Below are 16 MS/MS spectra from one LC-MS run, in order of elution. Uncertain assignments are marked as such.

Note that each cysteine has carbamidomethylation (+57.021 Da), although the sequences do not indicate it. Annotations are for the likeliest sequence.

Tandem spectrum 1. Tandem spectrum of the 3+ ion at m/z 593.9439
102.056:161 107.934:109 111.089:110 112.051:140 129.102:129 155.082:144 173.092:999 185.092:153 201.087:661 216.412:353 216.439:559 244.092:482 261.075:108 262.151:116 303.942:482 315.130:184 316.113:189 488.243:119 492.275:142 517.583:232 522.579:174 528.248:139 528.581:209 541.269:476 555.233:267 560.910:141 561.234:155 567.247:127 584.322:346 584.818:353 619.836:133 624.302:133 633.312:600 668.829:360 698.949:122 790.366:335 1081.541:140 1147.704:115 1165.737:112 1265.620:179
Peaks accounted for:
- 1081.541: y(9)
- 541.269: y(9)++
- 1265.620: y(11) +PS
- 633.312: y(11)++
- 668.829: y(12)++ +A
- 790.366: y(15)++ +DGA
- 201.087: b(2) +AE
- 316.113: b(3) +D
- 129.102: y(1)-H2O
- 492.275: y(9)-H3PO4++
- 584.322: y(11)-H3PO4++
- 624.302: y(11)-H2O++
- 619.836: y(12)-H3PO4++
- 173.092: a(2)
- 185.092: int. PS
- 244.092: int. DGA
- 315.130: int. DGAA
- 102.056: E immonium
- 584.818: y(11)-H3PO4++ isotope
Proposed peptide: AEDGAAPSPSSET[Phospho]PKKK 0.40; alternatively AEDGAAPSPSS[Phospho]ETPKKK 0.20; alternatively AEDGAAPSPS[Phospho]SETPKKK 0.15
The doubt is over which residue is modified.
Observed mass: 1778.810 Da

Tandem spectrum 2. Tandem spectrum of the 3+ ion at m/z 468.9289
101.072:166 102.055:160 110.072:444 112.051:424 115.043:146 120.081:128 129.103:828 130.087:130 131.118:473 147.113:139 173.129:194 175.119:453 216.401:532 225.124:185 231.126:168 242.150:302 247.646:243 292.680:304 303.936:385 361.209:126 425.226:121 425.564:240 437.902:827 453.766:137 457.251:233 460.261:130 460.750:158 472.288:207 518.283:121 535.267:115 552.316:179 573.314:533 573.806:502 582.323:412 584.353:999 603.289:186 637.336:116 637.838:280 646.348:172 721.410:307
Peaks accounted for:
- 175.119: y(1) +R
- 584.353: y(5)
- 292.680: y(5)++
- 721.410: y(6) +H
- 361.209: y(6)++
- 453.766: y(8)++ +GK
- 582.323: y(10)++ +QE
- 646.348: y(11)++ +Q
- 242.150: b(2) +LQ
- 573.314: y(10)-H2O++
- 573.806: y(10)-NH3++
- 637.838: y(11)-NH3++
- 225.124: b(2)-NH3
- 101.072: Q immonium
- 102.055: E immonium
- 110.072: H immonium
Proposed peptide: LQQEGKHPAQLR 0.99
Error: +1.1 ppm | Observed mass: 1403.765 Da | Specificity: one end was not made by the enzyme

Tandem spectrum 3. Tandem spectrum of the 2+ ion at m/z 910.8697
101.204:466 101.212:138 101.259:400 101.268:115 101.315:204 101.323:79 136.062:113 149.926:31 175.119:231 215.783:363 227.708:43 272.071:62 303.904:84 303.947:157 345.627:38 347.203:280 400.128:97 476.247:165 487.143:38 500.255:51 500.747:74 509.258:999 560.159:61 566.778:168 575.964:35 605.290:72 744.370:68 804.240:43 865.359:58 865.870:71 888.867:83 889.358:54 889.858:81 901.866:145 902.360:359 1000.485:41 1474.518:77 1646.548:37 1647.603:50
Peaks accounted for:
- 175.119: y(1) +R
- 347.203: y(3) +AT
- 476.247: y(4) +E
- 605.290: y(5) +E
- 509.258: y(8)++ +QQR
- 566.778: y(9)++ +D
- 272.071: b(2) +CQ[Ammonia-loss]
- 400.128: b(3) +Q
- 560.159: b(4) +C
- 1474.518: b(11)
- 744.370: y(6)-NH3
- 1000.485: y(8)-NH3
- 500.255: y(8)-H2O++
- 500.747: y(8)-NH3++
- 901.866: prec-H2O++
- 902.360: prec-NH3++
Proposed peptide: CQ[Ammonia-loss]QCEDQQREEATR 0.55; alternatively CQQ[Ammonia-loss]CEDQQREEATR 0.20
The doubt is over which residue is modified.
Observed mass: 1819.725 Da

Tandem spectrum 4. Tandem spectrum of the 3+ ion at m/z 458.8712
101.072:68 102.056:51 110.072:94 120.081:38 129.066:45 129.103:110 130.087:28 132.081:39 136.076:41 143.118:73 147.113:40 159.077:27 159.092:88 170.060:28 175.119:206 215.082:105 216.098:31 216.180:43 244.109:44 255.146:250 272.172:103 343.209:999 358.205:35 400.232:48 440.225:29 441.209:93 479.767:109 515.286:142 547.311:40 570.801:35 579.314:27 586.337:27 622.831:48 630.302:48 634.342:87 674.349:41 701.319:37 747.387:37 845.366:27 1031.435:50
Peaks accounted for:
- 147.113: y(1) +K
- 845.366: y(7)
- 1031.435: y(9) +GE
- 130.087: y(1)-NH3
- 129.103: a(2)
- 102.056: E immonium
- 110.072: H immonium
- 159.092: W immonium
Proposed peptide: VGWGEEDSEHTK as its M+1 isotope 0.70
Observed mass: 1373.592 Da (M+1 peak)

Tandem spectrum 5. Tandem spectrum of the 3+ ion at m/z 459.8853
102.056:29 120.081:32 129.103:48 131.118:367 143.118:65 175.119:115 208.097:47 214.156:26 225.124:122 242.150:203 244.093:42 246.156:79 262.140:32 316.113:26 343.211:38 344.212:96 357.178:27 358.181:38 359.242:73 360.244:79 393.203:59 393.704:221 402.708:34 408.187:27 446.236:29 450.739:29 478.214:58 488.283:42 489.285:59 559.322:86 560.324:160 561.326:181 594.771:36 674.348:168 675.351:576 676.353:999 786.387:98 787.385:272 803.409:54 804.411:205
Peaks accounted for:
- 262.140: y(2) +DK
- 478.214: y(4) +SE
- 129.103: y(1)-H2O
- 120.081: b(2)-H2O++
- 102.056: E immonium
Proposed peptide: QKMPEDGLSEDK as its M+1 isotope 0.45
Observed mass: 1376.634 Da (M+1 peak)

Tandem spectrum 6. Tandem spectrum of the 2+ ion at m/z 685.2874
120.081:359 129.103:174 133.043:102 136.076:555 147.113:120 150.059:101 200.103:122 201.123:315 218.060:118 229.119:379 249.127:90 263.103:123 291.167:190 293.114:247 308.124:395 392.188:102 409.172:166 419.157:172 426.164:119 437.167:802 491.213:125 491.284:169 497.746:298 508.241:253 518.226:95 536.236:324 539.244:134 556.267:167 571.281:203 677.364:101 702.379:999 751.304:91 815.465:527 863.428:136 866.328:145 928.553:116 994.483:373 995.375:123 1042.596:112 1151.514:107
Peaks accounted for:
- 147.113: y(1) +K
- 291.167: y(3) +SG
- 491.284: y(5) +SL
- 677.364: y(6) +W
- 863.428: y(8) +DA
- 1151.514: y(10) +CQ
- 218.060: b(2) +GC
- 129.103: y(1)-H2O
- 133.043: C(cam) immonium
Proposed peptide: GCCQDAWSLSGK as its M+1 isotope 0.90
Observed mass: 1368.560 Da (M+1 peak)

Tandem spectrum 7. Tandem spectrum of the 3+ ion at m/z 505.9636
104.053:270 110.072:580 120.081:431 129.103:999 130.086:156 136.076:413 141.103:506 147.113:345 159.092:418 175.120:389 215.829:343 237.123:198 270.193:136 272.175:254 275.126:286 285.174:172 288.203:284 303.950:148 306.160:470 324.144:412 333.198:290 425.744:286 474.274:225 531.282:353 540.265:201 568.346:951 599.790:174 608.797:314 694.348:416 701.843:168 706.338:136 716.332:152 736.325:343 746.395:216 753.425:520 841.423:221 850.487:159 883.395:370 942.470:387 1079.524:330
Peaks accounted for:
- 175.120: y(1) +R
- 272.175: y(2) +P
- 285.174: y(5)++ +PSL
- 753.425: y(7) +PS
- 850.487: y(8) +P
- 425.744: y(8)++
- 474.274: y(9)++ +P
- 568.346: b(6)
- 333.198: b(7)++ +P
Proposed peptide: KPSVGVPPPSPSLPR as its M+1 isotope 0.90
Observed mass: 1514.869 Da (M+1 peak)

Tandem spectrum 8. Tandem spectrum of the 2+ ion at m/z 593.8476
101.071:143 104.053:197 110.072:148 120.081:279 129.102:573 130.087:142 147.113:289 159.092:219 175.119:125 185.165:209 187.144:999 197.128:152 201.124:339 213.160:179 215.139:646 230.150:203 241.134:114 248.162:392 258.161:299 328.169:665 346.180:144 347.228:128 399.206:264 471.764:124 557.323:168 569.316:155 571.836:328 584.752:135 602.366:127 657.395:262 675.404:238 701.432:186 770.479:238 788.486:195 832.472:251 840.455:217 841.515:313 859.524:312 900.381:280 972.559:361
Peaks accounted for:
- 147.113: y(1) +K
- 248.162: y(2) +T
- 347.228: y(3) +V
- 657.395: y(7)
- 770.479: y(8) +L
- 841.515: y(9) +A
- 972.559: y(10) +M
- 215.139: b(2) +TL
- 346.180: b(3) +M
- 129.102: y(1)-H2O
- 130.087: y(1)-NH3
- 230.150: y(2)-H2O
- 197.128: b(2)-H2O
- 328.169: b(3)-H2O
- 399.206: b(4)-H2O
- 569.316: b(6)-H2O
- 187.144: a(2)
- 201.124: int. VT
- 104.053: M immonium
Proposed peptide: TLMALGS[Dehydrated]LAVTK 0.45
Observed mass: 1185.681 Da

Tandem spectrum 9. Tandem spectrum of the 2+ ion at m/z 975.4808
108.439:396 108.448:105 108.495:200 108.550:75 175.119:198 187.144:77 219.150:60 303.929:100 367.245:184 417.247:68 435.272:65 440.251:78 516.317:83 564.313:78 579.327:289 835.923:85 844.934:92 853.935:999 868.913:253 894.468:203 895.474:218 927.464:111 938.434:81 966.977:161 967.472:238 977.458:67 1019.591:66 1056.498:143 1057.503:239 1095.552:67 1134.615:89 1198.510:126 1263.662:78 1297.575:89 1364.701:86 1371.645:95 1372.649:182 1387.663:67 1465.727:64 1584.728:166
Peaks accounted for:
- 175.119: y(1) +R
- 435.272: y(3) +LF
- 564.313: y(4) +E
- 1056.498: y(8)
- 1371.645: y(11) +LSD
- 367.245: b(3) +PIR
- 579.327: b(5) +PD
- 894.468: b(8) +LSD
- 966.977: prec-NH3++
- 895.474: b(8) isotope
- 967.472: prec-NH3++ isotope
Proposed peptide: PIRPDLSDAEYEELFR 0.90
Error: -3.1 ppm | Observed mass: 1948.947 Da | Specificity: one end was not made by the enzyme

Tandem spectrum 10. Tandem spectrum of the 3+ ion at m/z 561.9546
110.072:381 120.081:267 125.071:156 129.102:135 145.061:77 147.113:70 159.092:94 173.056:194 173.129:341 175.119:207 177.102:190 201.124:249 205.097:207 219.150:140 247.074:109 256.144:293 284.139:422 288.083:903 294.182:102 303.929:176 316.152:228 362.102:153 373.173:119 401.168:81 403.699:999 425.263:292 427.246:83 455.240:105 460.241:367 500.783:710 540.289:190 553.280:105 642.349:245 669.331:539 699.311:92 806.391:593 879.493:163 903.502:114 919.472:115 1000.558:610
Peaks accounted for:
- 147.113: y(1) +K
- 294.182: y(2) +F
- 903.502: y(7)
- 1000.558: y(8) +P
- 500.783: y(8)++
- 642.349: y(10)++ +PW
- 173.056: b(2) +N[Deamidated]G
- 288.083: b(3) +D
- 401.168: b(4) +L
- 129.102: y(1)-H2O
- 145.061: a(2)
- 373.173: a(4)
- 120.081: F immonium
- 159.092: W immonium
Proposed peptide: N[Deamidated]GDLPWPPLRNEFK 0.98
Error: +0.2 ppm | Observed mass: 1682.842 Da

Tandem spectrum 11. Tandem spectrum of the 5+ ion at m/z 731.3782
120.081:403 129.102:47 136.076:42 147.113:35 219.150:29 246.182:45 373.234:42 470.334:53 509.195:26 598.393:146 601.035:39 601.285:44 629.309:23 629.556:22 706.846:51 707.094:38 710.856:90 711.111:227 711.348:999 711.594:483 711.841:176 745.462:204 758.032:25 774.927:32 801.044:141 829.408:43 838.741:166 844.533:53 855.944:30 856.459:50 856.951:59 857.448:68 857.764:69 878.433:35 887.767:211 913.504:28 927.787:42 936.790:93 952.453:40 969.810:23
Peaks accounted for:
- 147.113: y(1) +K
- 470.334: y(4) +PLL
- 598.393: y(6) +GA
- 745.462: y(7) +F
- 373.234: y(7)++
- 844.533: y(8) +V
- 952.453: b(8)
- 758.032: b(20)+++
- 801.044: b(21)+++ +E
- 838.741: b(22)+++ +I
- 887.767: b(23)+++ +F
- 936.790: b(24)+++ +F
- 969.810: b(25)+++ +V
- 129.102: y(1)-H2O
- 120.081: F immonium
- 136.076: Y immonium
Proposed peptide: YRPSFVSDKRPQTVEGDHGDEIFFVFGAPLLK as its M+1 isotope 0.85
Observed mass: 3651.855 Da (M+1 peak)

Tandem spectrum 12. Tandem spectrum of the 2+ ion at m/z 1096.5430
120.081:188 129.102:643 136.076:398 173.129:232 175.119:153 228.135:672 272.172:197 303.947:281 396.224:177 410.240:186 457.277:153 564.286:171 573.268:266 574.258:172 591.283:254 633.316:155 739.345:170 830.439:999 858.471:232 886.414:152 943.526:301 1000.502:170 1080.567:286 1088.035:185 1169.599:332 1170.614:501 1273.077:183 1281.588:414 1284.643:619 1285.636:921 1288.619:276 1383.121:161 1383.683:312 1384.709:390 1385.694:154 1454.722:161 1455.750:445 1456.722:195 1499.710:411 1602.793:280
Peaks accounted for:
- 175.119: y(1) +R
- 272.172: y(2) +P
- 739.345: y(6)
- 886.414: y(7) +F
- 1169.599: y(10) +GIL
- 1284.643: y(11) +N[Deamidated]
- 1383.683: y(12) +V
- 1454.722: y(13) +A
- 591.283: b(5)
- 573.268: b(5)-H2O
- 574.258: b(5)-NH3
- 1088.035: prec-NH3++
- 120.081: F immonium
- 136.076: Y immonium
- 1285.636: y(11) isotope
Proposed peptide: EAYNLFAVN[Deamidated]GILFNHESPR 0.99
Error: +0.7 ppm | Observed mass: 2191.071 Da

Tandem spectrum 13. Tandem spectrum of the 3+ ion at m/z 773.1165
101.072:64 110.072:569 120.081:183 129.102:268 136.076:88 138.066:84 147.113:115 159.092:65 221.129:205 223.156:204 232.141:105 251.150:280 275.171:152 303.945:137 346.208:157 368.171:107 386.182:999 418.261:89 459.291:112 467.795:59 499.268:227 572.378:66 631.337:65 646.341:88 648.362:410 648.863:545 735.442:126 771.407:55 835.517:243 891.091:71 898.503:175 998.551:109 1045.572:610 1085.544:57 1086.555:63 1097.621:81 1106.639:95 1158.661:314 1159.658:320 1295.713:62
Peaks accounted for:
- 835.517: y(7)
- 418.261: y(7)++
- 467.795: y(8)++ +V
- 1106.639: y(10) +GD
- 998.551: b(9)
- 1097.621: b(10) +V
- 1158.661: prec++
- 101.072: Q immonium
- 110.072: H immonium
Proposed peptide: KLAQTLDLDVLGDVPLHLSIR as its M+1 isotope 0.90
Observed mass: 2316.328 Da (M+1 peak)

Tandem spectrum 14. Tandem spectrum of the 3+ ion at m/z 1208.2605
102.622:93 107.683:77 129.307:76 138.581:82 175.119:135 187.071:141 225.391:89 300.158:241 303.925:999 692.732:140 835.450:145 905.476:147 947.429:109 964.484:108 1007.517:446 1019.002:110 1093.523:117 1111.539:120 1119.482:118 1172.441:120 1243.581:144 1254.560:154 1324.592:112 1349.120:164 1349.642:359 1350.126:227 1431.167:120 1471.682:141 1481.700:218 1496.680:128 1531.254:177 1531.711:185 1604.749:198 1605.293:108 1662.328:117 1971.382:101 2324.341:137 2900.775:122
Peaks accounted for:
- 175.119: y(1) +R
- 835.450: y(7)
- 964.484: y(8) +E
- 1093.523: y(9) +E
- 1324.592: y(11) +AC
- 1471.682: y(12) +F
- 1349.120: y(24)++
- 187.071: b(2) +EG
- 300.158: b(3) +I
- 905.476: b(8)-H2O
Proposed peptide: EGILFVTYPDGRPTGDAFVLFACEEYAQNALR as its M+3 isotope 0.85
Observed mass: 3621.760 Da (M+3 peak)

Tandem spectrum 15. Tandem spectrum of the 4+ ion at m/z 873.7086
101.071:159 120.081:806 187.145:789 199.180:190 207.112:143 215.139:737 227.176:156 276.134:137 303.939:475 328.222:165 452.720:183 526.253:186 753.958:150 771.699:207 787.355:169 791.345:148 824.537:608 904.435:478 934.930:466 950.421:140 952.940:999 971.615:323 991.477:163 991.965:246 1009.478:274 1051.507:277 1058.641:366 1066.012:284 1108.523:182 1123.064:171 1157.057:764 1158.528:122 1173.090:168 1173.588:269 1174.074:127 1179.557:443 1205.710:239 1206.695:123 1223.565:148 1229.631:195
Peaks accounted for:
- 787.355: y(7)
- 950.421: y(8) +Y
- 952.940: y(16)++
- 1009.478: y(17)++ +I
- 1066.012: y(18)++ +L
- 1173.090: y(20)++ +TL
- 1229.631: y(21)++ +L
- 215.139: b(2) +TL
- 328.222: b(3) +L
- 187.145: a(2)
- 101.071: Q immonium
- 120.081: F immonium
- 1173.588: y(20)++ isotope
Proposed peptide: TLLSFAQGDVLTLLIPEEKDGWLYGEHDTTK as its M+2 isotope 0.90
Observed mass: 3490.805 Da (M+2 peak)

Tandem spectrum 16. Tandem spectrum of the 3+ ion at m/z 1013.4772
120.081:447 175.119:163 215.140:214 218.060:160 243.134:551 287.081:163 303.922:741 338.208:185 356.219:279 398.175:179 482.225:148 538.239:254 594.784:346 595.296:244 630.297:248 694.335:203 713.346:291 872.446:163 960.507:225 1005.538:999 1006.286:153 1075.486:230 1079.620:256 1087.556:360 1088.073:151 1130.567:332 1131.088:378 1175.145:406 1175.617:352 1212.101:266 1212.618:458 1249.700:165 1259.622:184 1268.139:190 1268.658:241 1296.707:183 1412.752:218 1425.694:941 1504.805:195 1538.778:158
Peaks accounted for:
- 175.119: y(1) +R
- 1079.620: y(9)
- 872.446: y(14)++
- 1087.556: y(18)++
- 1131.088: y(19)++ +S
- 1212.618: y(20)++ +Y
- 218.060: b(2) +GC
- 287.081: b(3)-H2O
- 398.175: int. SYF
- 120.081: F immonium
Proposed peptide: GCSYFYSYPAVCDFLQ[Deamidated]HNNLLSILR 0.50; alternatively GCSYFYSYPAVCDFLQHNN[Deamidated]LLSILR 0.20; alternatively GCSYFYSYPAVCDFLQHN[Deamidated]NLLSILR 0.15
The doubt is over which residue is modified.
Observed mass: 3037.410 Da

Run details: The sample was obtained from Mus musculus. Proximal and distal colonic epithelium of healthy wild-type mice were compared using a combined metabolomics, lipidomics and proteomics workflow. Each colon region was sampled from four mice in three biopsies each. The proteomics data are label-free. Experimental condition: genotype: wild type; health: healthy. Digest: trypsin. The fragmentation method was HCD, and the measurements were made on Q Exactive HF-X.